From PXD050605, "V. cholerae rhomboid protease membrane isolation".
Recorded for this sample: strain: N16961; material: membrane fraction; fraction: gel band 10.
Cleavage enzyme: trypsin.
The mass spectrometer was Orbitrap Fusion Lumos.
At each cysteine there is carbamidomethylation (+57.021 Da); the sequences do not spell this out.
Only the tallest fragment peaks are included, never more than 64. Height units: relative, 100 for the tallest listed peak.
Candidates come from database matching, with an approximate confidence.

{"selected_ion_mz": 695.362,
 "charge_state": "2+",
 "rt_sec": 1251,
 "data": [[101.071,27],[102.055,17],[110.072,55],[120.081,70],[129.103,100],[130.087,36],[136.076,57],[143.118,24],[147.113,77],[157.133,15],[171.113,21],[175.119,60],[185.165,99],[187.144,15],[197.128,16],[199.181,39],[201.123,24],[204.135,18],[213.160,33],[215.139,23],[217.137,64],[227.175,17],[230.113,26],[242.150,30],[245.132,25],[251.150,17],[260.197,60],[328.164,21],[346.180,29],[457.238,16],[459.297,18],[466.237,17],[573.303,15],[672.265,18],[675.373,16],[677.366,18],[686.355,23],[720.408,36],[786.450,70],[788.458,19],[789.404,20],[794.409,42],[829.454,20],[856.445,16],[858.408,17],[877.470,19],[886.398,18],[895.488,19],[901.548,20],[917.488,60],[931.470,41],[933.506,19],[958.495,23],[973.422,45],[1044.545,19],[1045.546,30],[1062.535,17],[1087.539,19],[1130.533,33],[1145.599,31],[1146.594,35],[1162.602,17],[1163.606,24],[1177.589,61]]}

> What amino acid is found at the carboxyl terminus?
Lysine (K).

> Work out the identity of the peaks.
147.113 [y1]; 260.197 [y2]; 794.409 [y7]; 931.470 [y8]; 466.237 [y8^2+]; 1044.545 [y9]; 1145.599 [y10]; 573.303 [y10^2+]; 245.132 [b2]; 346.180 [b3]; 958.495 [b8]; 1130.533 [b10]; 129.103 [y1-H2O]; 130.087 [y1-NH3]; 217.137 [a2]; 686.355 [prec-H2O^2+]; 110.072 [immonium H]; 120.081 [immonium F]; 1146.594 [y10 M+1]

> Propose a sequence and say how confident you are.
- MITLHTNFGDIK | near certain, 99%

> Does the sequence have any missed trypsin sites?
No missed cleavages.

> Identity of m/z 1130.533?
The peak at m/z 1130.533 comes from b10, that is, the first 10 residues (MITLHTNFGD), charge 1+.